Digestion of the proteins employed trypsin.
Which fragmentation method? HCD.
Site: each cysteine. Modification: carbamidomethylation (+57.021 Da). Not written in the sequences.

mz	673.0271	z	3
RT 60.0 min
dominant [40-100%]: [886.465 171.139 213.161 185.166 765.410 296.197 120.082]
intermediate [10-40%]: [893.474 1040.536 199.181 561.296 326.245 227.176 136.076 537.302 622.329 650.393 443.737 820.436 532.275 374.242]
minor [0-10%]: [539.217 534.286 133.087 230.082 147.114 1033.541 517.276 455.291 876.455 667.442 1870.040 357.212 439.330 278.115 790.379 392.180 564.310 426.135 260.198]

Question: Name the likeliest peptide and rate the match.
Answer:
1) IVILLDYM[+15.9949]FQDLYNLK	99%

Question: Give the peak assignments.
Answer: y1 (147.11) | y2 (260.20) | y3 (374.24) | y4 (537.30) | y5 (650.39) | y6 (765.41) | y7 (893.47) | y8 (1040.54) | b2 (213.16) | b3 (326.25) | b4 (439.33) | b6 (667.44) | y3-NH3 (357.21) | y7-NH3 (876.46) | a2 (185.17) | internal IL-CO (199.18) | internal IL (227.18) | internal YN (278.12) | internal DYM[+15.9949] (426.14) | internal ILLD (455.29) | internal LDYM[+15.9949] (539.22) | Imm-F (120.08) | Imm-Y (136.08)